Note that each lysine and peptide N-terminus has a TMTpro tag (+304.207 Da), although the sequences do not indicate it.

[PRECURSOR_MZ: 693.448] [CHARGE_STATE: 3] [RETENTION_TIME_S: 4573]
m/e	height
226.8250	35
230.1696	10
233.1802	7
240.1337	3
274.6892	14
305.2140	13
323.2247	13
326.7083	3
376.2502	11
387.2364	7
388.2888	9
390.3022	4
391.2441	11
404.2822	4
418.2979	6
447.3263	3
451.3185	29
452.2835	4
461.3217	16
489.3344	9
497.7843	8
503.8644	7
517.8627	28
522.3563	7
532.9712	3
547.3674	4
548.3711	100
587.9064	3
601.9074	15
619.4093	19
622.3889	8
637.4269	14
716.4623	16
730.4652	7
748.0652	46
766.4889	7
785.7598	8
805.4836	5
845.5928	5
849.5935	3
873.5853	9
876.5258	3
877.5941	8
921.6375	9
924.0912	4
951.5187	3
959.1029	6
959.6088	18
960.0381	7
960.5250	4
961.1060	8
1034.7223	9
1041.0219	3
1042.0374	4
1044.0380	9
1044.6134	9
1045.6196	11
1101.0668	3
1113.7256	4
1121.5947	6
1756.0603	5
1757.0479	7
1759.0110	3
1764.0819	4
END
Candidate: AIKIPAAWAPK (99%)
Elemental formula: C81[13C]21H167N17[15N]6O21
Theoretical neutral mass: 2077.3234 Da
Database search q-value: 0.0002
Protein match: Putative DNA-binding protein HU-beta (Bd3382, Q6MI01)
Position in protein: 68-78
Protein's organism: Bdellovibrio bacteriovorus
Measured neutral mass: 2077.322 Da
Order taken from the database: P5-A6
Marked peaks: {"240.1337": "internal PAA", "274.6892": "y2^2", "305.2140": "intact tag", "376.2502": "b1", "451.3185": "y1", "461.3217": "b3^2", "489.3344": "b2", "517.8627": "b4^2", "548.3711": "y2", "601.9074": "b6^2", "619.4093": "y3", "637.4269": "b7^2", "730.4652": "b8^2", "805.4836": "y4", "876.5258": "y5", "921.6375": "b3", "1034.7223": "b4", "1044.6134": "y7", "1045.6196": "y7 M+1"}

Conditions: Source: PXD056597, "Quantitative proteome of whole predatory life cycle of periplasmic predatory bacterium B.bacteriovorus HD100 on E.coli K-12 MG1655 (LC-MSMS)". The sample comes from Bdellovibrio bacteriovorus HD100. Proteolysis: trypsin. The mass spectrometer was Orbitrap Fusion Lumos.